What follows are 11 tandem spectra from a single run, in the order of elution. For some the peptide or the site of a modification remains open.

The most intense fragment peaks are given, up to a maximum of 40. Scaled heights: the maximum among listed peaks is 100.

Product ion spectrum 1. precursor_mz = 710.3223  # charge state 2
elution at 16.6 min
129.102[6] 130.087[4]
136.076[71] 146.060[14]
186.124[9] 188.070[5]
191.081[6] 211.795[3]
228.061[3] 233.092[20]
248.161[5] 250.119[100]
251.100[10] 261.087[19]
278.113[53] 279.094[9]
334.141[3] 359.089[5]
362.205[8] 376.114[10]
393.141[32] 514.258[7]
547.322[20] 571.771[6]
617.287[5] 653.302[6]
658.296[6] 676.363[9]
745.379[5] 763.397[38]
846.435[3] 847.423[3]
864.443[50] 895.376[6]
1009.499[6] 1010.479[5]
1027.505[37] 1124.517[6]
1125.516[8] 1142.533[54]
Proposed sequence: NYDYTSEK[+57.0215]NTK
Assignment confidence: favoured, 75%
Marked peaks:
ion	m/z
a2	250.119
immonium Y	136.076
y9	1142.533
b2	278.113
y7	864.443
y6	763.397
y8	1027.505
b3	393.141
y4	547.322
b2-NH3	261.087
b3-NH3	376.114
y5	676.363
y9-NH3	1125.516
y3	362.205
y8(2+)	514.258
y9-H2O	1124.517
y10(2+)	653.302
y1-H2O	129.102
y8-H2O	1009.499
y9(2+)	571.771
y6-H2O	745.379
y8-NH3	1010.479
y2	248.161
y1-NH3	130.087
y7-NH3	847.423
y7-H2O	846.435

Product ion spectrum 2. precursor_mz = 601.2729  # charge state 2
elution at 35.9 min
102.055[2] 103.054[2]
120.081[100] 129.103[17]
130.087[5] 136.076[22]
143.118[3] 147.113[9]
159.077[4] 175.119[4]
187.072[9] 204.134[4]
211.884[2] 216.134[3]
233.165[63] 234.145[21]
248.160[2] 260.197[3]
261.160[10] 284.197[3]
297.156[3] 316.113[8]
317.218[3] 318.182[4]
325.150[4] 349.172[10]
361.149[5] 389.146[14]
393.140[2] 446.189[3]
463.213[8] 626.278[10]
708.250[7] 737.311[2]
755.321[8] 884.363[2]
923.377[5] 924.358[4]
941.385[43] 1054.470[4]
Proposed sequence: FLGEEYNN[+0.9840]SK
Assignment confidence: secure, 99%
Marked peaks:
ion	m/z
immonium F	120.081
a2	233.165
y8	941.385
immonium Y	136.076
y2	234.145
y1-H2O	129.103
b2	261.160
y5	626.278
y3	349.172
GE internal	187.072
y1	147.113
y6	755.321
y4	463.213
GEE internal	316.113
y1-NH3	130.087
y8-H2O	923.377
b3	318.182
y9	1054.470
GE-CO internal	159.077
y8-NH3	924.358
y2-H2O	216.134
y4-NH3	446.189
immonium E	102.055
y6-H2O	737.311
y7	884.363
YNN[+0.9840] internal	393.140

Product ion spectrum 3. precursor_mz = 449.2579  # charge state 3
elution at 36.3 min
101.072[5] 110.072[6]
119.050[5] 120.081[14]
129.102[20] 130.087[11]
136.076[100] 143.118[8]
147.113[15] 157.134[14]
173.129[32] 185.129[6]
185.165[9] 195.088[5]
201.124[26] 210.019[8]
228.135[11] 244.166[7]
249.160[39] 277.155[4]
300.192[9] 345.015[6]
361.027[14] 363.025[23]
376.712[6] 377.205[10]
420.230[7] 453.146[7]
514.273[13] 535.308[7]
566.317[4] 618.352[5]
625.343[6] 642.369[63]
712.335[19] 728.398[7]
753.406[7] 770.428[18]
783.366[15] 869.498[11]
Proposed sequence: YISLVQPQNRK
Assignment confidence: favoured, 75%
Marked peaks:
ion	m/z
immonium Y	136.076
y5	642.369
a2	249.160
IS-CO internal	173.129
IS internal	201.124
y1-H2O	129.102
y6	770.428
y1	147.113
VQ internal	228.135
y1-NH3	130.087
y7	869.498
y6-NH3(2+)	377.205
SLV internal	300.192
y6-NH3	753.406
y9(2+)	535.308
y5-NH3	625.343
immonium Q	101.072
b2	277.155

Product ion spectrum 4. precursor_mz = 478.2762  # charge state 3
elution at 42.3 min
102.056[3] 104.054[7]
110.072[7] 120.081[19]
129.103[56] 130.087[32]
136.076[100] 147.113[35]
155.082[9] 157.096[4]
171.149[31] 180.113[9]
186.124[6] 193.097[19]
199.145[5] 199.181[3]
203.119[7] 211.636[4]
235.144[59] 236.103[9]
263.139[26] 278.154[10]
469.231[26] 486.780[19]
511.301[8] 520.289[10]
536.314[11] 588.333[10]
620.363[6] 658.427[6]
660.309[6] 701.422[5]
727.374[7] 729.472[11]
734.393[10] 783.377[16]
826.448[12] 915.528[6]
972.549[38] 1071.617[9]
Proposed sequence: VYVVGGEANK[+57.0215]LVK
Assignment confidence: favoured, 70%
Marked peaks:
ion	m/z
immonium Y	136.076
a2	235.144
y1-H2O	129.103
y9	972.549
y1	147.113
y1-NH3	130.087
VV-CO internal	171.149
b2	263.139
y9(2+)	486.780
y10(2+)	536.314
y10	1071.617
y5	658.427
y8	915.528
VV internal	199.145
VG internal	157.096
immonium E	102.056

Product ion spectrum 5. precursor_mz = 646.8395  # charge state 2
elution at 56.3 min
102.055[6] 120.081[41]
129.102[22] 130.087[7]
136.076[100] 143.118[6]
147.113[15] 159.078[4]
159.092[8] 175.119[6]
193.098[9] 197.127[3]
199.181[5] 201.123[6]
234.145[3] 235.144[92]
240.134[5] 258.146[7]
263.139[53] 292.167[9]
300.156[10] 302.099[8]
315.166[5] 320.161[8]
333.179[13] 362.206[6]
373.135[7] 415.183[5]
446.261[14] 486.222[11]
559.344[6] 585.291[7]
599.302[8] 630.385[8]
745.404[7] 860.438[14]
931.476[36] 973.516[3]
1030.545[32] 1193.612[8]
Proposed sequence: VYVADDALLE[+57.0215]K
Assignment confidence: probable, 90%
Marked peaks:
ion	m/z
immonium Y	136.076
a2	235.144
b2	263.139
y8	931.476
y9	1030.545
y1-H2O	129.102
y1	147.113
y7	860.438
y3	446.261
y2	333.179
LE[+57.0215] internal	300.156
y5	630.385
ADD internal	302.099
y10	1193.612
y1-NH3	130.087
y6	745.404
ADDA internal	373.135
b3	362.206
y4	559.344
DDAL internal	415.183
y2-H2O	315.166

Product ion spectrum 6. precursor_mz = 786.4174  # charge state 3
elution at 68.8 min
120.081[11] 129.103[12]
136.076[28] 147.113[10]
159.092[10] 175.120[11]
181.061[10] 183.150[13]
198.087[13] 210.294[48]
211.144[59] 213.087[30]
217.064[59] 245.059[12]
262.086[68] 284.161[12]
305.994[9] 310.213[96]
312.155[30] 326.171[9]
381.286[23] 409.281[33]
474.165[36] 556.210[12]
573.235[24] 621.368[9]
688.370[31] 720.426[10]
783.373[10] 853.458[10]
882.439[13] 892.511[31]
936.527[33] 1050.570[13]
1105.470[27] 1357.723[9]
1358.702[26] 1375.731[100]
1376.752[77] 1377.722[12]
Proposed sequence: M[+15.9949]NPDVPLVVPEVNPEAIKNHK at M+1
Assignment confidence: probable, 90%
Marked peaks:
ion	m/z
y12	1375.731
VPL internal	310.213
b2	262.086
b4	474.165
y8	936.527
VPLV internal	409.281
y12(2+)	688.370
y16(2+)	892.511
PDV internal	312.155
y12-NH3	1358.702
b5	573.235
b2-CH4SO	198.087
b8	882.439
y9	1050.570
y1-H2O	129.103
b5-NH3	556.210
b2-NH3	245.059
b7	783.373
y1	147.113
y12-H2O	1357.723
VPE internal	326.171

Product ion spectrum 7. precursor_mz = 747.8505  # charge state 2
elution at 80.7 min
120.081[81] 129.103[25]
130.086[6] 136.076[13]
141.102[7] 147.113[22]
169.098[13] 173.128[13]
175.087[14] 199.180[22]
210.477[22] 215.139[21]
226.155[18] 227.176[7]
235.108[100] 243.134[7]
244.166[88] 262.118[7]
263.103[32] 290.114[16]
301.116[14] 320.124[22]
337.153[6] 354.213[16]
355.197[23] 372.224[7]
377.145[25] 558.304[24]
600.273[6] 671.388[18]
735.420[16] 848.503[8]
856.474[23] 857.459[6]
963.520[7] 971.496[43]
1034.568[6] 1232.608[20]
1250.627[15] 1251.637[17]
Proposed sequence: DFGGFN[+0.9840]GQIWQPK
Assignment confidence: probable, 95%
Marked peaks:
ion	m/z
a2	235.108
y2	244.166
immonium F	120.081
y8	971.496
b2	263.103
y1-H2O	129.103
b4	377.145
y4	558.304
y7	856.474
y3-NH3	355.197
b3	320.124
y1	147.113
y11	1232.608
y2-H2O	226.155
y5	671.388
y3-H2O	354.213
N[+0.9840]GQ internal	301.116
FGG internal	262.118
y3	372.224
y1-NH3	130.086

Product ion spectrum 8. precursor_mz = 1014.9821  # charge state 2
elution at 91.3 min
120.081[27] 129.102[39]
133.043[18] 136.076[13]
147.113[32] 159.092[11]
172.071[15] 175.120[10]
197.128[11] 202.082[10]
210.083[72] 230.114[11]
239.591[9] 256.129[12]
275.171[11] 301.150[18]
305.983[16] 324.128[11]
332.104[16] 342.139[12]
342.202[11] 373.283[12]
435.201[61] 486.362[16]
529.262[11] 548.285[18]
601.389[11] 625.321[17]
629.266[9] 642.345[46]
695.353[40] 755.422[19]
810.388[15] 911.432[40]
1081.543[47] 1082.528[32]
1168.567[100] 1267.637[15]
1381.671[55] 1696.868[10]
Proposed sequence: GNC[+57.0215]TTINVSGLTDFLC[+57.0215]GAK at M+1
Assignment confidence: secure, 99%
Marked peaks:
ion	m/z
y11	1168.567
y4	435.201
y13	1381.671
y10	1081.543
y6	695.353
y8	911.432
y1-H2O	129.102
y1	147.113
immonium F	120.081
immonium C(cam)	133.043
NVS internal	301.150
y5	548.285
y12-H2O(2+)	625.321
b3	332.104
b2	172.071
y12	1267.637
y7	810.388
y3	275.171
y16	1696.868
b6-H2O	629.266

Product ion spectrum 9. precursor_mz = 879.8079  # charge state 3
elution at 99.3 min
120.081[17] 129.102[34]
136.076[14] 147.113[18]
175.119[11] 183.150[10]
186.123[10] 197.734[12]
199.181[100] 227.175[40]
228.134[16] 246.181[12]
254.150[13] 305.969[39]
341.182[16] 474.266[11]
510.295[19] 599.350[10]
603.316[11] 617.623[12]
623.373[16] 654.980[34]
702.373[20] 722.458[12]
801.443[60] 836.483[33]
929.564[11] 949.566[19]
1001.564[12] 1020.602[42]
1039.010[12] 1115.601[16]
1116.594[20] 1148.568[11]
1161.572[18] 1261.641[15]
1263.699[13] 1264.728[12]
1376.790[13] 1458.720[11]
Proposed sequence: IIENYDGKDIVLNEALNVITYVK at M+1
Assignment confidence: favoured, 75%
Next best: IIEN[+0.9840]YDGKDIVLNEALNVITYVK, outside chance, 20%
The extra dalton could be deamidation or an isotope peak.
Marked peaks for the leading candidate:
ion	m/z
a2	199.181
y9	1020.602
b2	227.175
y1-H2O	129.102
y7	836.483
y8	949.566
y4	510.295
b10	1161.572
y1	147.113
LN internal	228.134
y5	623.373
immonium Y	136.076
y11	1263.699
y12	1376.790
y6	722.458
y2	246.181
GK internal	186.123

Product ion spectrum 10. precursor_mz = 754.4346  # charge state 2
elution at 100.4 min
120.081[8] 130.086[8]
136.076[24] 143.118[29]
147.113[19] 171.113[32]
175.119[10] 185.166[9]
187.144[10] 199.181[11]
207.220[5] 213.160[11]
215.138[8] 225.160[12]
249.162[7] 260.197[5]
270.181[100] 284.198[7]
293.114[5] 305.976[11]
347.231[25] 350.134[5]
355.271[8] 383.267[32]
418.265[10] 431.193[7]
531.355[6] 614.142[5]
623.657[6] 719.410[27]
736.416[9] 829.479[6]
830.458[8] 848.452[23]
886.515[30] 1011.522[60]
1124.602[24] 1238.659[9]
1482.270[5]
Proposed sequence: GLVLIYEGMLASIK at M+1
Assignment confidence: secure, 99%
Marked peaks:
ion	m/z
b3	270.181
y9	1011.522
b2	171.113
b4	383.267
a2	143.118
y7	719.410
y3	347.231
immonium Y	136.076
y10	1124.602
y8	848.452
y1	147.113
LV internal	213.160
y4	418.265
LV-CO internal	185.166
y1-NH3	130.086
y8-H2O	830.458
a4	355.271
EGML internal	431.193
y5	531.355
y2	260.197
YEG internal	350.134
YE internal	293.114

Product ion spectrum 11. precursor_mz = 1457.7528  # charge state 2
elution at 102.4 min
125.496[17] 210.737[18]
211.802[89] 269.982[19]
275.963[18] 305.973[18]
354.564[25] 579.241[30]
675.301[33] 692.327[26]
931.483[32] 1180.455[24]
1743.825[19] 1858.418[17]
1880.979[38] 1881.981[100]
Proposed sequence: NTEYALIDLPGTYSLFALSQEEIVAR at M+1
Assignment confidence: uncertain, 60%
Marked peaks:
ion	m/z
y17 iso1	1881.981
y17	1880.979
b6-NH3	675.301
y8	931.483
b5	579.241
b6	692.327

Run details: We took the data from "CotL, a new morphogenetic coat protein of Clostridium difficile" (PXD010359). Material from Clostridioides difficile 630 was analysed. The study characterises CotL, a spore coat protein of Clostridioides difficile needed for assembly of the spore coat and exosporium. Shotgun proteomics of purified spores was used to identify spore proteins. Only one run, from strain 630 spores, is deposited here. Sample conditions: strain: 630; material: spores; extract: total spore proteins, urea 8 M. Cleaved with trypsin. Spectra from Q Exactive HF, fragmentation method HCD.